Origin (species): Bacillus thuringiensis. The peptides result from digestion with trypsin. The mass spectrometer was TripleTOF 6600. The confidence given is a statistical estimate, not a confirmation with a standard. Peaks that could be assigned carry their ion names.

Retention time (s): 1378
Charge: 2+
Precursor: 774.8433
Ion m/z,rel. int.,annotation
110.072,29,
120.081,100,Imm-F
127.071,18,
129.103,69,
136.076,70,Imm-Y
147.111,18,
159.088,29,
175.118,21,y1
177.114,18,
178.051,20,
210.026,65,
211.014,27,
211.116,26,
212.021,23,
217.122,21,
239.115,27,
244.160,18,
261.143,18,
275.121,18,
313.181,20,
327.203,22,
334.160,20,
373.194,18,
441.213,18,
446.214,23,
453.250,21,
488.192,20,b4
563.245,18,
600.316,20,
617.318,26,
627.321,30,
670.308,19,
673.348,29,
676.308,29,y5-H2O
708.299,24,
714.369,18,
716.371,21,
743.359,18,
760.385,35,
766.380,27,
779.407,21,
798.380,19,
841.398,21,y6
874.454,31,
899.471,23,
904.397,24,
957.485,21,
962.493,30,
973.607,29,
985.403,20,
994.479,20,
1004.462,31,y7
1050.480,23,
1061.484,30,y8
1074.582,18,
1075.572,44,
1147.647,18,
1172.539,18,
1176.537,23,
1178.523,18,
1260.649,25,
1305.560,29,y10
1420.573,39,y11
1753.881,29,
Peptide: KDEDGYFWFEGR (confidence 99%)
PTMs: none; Molecular formula: C72H93N17O22; Precursor mass error: +2.5 ppm; Explained intensity: 23%; Bond coverage: 6 of 11; Precursor neutral mass: 1547.672 Da